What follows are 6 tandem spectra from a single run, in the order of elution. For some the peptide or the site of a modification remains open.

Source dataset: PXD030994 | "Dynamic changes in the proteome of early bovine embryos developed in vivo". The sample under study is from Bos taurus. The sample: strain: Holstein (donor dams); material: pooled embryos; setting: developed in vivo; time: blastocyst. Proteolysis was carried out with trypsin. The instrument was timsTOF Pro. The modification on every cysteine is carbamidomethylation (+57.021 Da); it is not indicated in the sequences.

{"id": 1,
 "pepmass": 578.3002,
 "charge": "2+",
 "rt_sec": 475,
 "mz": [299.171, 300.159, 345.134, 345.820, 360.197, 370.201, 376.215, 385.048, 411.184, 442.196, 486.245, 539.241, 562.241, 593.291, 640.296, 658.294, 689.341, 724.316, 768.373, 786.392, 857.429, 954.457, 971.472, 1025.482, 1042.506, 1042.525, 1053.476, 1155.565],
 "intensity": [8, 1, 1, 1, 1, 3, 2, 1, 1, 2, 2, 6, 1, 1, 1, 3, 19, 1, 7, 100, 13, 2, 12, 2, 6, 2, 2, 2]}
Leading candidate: IANAPPSEQTK (prob. 99%)
Calculated mass: 1154.5932 Da
Ions assigned: 299.171 b3 | 370.201 b4 | 376.215 y3 | 411.184 internal PPSE | 486.245 y9(2+) | 539.241 internal PPSEQ | 689.341 y6 | 768.373 y7-H2O | 786.392 y7 | 857.429 y8 | 954.457 y9-NH3 | 971.472 y9 | 1025.482 y10-NH3 | 1042.525 y10

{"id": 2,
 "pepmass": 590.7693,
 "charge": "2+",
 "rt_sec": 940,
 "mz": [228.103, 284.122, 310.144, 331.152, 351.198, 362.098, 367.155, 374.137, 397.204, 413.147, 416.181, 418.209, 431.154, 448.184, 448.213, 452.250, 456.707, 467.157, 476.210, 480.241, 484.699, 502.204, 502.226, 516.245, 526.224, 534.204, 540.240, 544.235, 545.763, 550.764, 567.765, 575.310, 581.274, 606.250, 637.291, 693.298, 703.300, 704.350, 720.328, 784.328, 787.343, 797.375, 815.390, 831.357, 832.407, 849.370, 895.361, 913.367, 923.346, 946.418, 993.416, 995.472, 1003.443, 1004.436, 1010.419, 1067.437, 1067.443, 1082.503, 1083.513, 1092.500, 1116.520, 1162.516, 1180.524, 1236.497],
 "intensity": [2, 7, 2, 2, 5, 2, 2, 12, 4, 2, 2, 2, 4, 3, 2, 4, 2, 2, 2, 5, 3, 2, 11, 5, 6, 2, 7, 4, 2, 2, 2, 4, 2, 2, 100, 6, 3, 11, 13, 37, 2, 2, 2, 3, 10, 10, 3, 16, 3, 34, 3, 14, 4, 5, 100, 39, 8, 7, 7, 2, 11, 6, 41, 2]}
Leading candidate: IGPEM(ox)PTM(diox)TR (prob. 85%)
Calculated mass: 1179.5264 Da
Ions assigned: 284.122 internal GPE | 310.144 y5-H2O(2+) | 374.137 internal PEM(ox) | 397.204 b4 | 431.154 internal GPEM(ox) | 448.184 y7-H2O(2+) | 480.241 b5-CH4SO | 516.245 a5 | 526.224 b5-H2O | 540.240 y4 | 544.235 b5 | 637.291 y5 | 720.328 y6-CH4SO | 784.328 y6 | 849.370 y7-CH4SO | 895.361 y7-H2O | 913.367 y7 | 946.418 y8-CH4SO | 1003.443 y9-CH4SO | 1010.419 y8 | 1067.443 y9 | 1180.524 p

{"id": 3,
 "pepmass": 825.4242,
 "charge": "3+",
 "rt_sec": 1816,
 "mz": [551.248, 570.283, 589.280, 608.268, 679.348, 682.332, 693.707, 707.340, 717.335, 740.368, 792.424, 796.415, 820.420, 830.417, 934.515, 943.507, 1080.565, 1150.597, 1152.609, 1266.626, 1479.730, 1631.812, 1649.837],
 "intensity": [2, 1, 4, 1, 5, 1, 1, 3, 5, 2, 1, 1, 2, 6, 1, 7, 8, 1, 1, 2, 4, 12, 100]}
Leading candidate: KLQEEMALHQEKLADGQEAFR via the M+3 peak (prob. 40%); or SSPATLEMAIENLQKSEGITSHK via the M+3 peak (prob. 5%)
The fragments do not clearly separate these candidates.
Ions assigned (best match): 707.340 y6 | 830.417 b7 | 943.507 b8 | 1080.565 b9

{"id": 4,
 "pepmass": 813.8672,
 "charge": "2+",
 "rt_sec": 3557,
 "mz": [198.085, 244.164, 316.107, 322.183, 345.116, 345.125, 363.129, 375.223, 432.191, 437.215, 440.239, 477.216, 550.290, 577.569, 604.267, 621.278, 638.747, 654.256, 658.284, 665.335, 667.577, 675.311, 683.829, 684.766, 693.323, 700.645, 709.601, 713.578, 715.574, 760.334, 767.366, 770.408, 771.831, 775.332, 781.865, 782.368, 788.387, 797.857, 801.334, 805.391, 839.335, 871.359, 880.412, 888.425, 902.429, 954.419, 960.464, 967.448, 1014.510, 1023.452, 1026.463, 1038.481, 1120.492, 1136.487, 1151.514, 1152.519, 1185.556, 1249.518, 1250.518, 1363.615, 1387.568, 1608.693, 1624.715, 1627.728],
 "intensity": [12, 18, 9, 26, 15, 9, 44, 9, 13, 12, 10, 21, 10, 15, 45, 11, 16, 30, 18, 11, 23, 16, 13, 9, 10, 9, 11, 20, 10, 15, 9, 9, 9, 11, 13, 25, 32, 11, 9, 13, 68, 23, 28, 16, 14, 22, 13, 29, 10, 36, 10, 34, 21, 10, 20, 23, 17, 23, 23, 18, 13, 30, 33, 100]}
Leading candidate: M(ox)NTLQAIW(diox)MMDPK (prob. 50%); or M(ox)NTLQAIWMM(diox)DPK (prob. 15%); or M(ox)NTLQAIWM(diox)MDPK (prob. 15%)
The peaks do not settle the modification site.
Ions assigned (best match): 198.085 b2-CH4SO | 244.164 y2 | 345.125 b3-H2O | 363.129 b3 | 604.267 b5 | 621.278 y5 | 658.284 b6-NH3 | 675.311 b6 | 781.865 p-CH4SO(2+) | 788.387 b7 | 839.335 y6 | 1023.452 y8 | 1120.492 b9-NH3 | 1151.514 y9 | 1152.519 y9 isotope | 1250.518 b10-H2O

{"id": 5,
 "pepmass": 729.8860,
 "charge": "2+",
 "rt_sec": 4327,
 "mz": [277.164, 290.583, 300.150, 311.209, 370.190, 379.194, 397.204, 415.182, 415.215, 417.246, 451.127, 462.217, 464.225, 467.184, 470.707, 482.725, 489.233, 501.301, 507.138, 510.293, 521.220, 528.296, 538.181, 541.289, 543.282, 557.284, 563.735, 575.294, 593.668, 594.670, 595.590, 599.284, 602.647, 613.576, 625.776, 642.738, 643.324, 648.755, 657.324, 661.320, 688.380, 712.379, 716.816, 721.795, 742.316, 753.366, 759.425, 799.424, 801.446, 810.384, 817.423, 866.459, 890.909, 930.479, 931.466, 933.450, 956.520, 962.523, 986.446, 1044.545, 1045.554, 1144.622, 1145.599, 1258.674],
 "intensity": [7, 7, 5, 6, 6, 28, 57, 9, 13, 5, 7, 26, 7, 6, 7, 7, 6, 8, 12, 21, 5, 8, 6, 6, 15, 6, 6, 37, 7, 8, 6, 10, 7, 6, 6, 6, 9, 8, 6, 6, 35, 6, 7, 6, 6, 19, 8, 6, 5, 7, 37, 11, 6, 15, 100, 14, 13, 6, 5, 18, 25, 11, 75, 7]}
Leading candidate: EAITINQ(deam)LLADEK (prob. 70%); or EAITIN(deam)QLLADEK (prob. 30%)
The peaks do not settle the modification site.
Ions assigned (best match): 300.150 internal LAD | 397.204 b4-H2O | 415.215 b4 | 462.217 y4 | 510.293 b5-H2O | 528.296 b5 | 557.284 y5-H2O | 575.294 y5 | 688.380 y6 | 753.366 b7-H2O | 817.423 y7 | 866.459 b8-H2O | 931.466 y8 | 1044.545 y9 | 1145.599 y10 | 1258.674 y11

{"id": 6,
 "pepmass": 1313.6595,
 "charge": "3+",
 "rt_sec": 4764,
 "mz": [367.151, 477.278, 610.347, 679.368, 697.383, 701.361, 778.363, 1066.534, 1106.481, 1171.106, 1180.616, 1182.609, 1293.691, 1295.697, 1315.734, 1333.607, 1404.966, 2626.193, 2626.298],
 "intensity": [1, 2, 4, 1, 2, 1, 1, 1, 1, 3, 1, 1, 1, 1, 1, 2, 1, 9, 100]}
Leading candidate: RVGLMCDGAPVRAQSPILSPEGTVIGAVTSGCPSPCLK via the M+1 peak (prob. 60%)
Ions assigned: 701.361 y6 | 1106.481 y10 | 1333.607 y13 | 2626.298 y26